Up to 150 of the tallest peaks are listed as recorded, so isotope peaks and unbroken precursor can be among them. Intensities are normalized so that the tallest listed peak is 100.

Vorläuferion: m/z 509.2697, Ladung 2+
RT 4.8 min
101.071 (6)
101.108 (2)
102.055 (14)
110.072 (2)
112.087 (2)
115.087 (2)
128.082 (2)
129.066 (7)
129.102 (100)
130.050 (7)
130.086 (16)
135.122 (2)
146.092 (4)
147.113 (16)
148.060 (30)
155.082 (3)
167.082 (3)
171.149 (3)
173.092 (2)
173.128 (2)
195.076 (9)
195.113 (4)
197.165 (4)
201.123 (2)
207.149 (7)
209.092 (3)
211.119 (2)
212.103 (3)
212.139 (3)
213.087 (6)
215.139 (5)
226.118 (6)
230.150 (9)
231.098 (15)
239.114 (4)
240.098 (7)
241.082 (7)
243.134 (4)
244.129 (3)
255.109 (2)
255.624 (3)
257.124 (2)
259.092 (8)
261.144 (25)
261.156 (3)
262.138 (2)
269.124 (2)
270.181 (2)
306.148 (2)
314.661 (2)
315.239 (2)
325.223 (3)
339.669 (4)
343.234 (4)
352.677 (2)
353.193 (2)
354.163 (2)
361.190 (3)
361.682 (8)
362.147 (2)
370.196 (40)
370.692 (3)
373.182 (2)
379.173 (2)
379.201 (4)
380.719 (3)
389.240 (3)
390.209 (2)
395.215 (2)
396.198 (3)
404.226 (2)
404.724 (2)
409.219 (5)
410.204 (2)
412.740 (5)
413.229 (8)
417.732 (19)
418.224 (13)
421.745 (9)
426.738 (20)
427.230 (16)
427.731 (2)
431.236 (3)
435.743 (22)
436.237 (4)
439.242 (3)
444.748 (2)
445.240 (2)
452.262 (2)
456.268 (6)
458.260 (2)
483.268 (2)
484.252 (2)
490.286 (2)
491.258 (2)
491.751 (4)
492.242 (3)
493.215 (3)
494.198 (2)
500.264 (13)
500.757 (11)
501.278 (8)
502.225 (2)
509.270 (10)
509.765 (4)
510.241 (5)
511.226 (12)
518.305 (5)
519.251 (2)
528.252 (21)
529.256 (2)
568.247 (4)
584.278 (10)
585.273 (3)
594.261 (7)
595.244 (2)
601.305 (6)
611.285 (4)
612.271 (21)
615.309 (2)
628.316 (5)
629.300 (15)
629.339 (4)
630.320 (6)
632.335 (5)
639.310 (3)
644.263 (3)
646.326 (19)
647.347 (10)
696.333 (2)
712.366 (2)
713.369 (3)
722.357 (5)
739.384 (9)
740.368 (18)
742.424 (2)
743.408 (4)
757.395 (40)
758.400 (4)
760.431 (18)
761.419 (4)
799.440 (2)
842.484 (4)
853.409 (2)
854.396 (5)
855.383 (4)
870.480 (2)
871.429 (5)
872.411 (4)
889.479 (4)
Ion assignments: y1 +E 148.060, y2 +L 261.144, y3 +K 389.240, y4 +T 490.286, y6 +RD 761.419, y7 +Q 889.479, y7²⁺ 445.240, b2 +QQ 257.124, b3 +R 413.229, b4 +D 528.252, b5 +T 629.300, b6 +K 757.395, b6²⁺ 379.201, b7 +L 870.480, b7²⁺ 435.743, y1-H2O 130.050, y2-H2O 243.134, y6-H2O 743.408, y7-H2O²⁺ 436.237, b2-H2O 239.114, b2-NH3 240.098, b3-H2O 395.215, b3-NH3 396.198, b4-NH3 511.226, b4-H2O²⁺ 255.624, b5-H2O 611.285, b5-NH3 612.271, b5-H2O²⁺ 306.148, b6-H2O 739.384, b6-NH3 740.368, b6-H2O²⁺ 370.196, b6-NH3²⁺ 370.692, b7-H2O²⁺ 426.738, b7-NH3²⁺ 427.230, a1 101.071, a5 601.305, a7 842.484, prec-H2O²⁺ 500.264, prec-NH3²⁺ 500.757, prec²⁺ 509.270, internal TK-H2O 212.139, internal TK 230.150, internal TKL-H2O 325.223, internal TKL 343.234, internal RDT 373.182, internal DTKL 458.260, internal RDTK 501.278, imm K 101.108, imm E 102.055, imm R-NH3 112.087, b7-NH3²⁺ iso1 427.731, b4 iso1 529.256, b6 iso1 758.400
Candidate peptides:
  QQRDTKLE (prob. 99%)
Chemical formula: C41H72N14O16
Intensity explained: 47%
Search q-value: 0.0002
From protein: Glucose-6-phosphate isomerase (Gpi, P06745)
Residues: 551-558
Observed mass: 1016.525 Da
Residues whose order the peaks leave open: none

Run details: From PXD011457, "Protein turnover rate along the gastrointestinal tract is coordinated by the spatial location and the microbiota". Biological source: Mus musculus. Experimental condition: treatment: germ-free. The proteins underwent trypsin digestion. Frag. method: HCD.